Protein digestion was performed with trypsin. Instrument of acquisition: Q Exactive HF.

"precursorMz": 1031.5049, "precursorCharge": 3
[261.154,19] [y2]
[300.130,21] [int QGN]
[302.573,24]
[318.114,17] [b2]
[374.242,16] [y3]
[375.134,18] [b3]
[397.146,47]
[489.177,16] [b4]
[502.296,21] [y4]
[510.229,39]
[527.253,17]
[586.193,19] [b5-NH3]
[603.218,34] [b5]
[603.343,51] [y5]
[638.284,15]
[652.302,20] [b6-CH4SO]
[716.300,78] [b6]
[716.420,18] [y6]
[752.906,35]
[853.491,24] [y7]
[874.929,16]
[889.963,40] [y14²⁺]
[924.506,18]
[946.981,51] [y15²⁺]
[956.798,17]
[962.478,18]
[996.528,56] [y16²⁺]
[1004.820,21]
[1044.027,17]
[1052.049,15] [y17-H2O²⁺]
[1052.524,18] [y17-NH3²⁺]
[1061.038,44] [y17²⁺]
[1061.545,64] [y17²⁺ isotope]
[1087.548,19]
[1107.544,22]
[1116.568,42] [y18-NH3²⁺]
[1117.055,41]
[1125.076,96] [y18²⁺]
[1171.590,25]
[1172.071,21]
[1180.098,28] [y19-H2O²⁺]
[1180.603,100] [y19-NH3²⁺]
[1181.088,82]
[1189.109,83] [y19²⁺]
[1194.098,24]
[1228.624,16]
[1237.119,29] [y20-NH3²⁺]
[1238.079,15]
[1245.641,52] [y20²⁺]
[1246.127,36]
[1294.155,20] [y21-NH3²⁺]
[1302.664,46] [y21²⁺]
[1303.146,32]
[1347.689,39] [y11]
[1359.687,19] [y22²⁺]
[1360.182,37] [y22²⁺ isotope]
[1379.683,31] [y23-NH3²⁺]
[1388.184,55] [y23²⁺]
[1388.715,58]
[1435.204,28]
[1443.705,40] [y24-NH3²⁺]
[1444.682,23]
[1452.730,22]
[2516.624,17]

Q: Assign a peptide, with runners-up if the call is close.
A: (+42.01)-M(+15.99)QGNNLQQEVNFQRPYYAHLTQLNK - 99%

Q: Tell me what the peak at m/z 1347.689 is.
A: The signal at m/z 1347.689 corresponds to y11, namely the last 11 residues (PYYAHLTQLNK), charge 1+.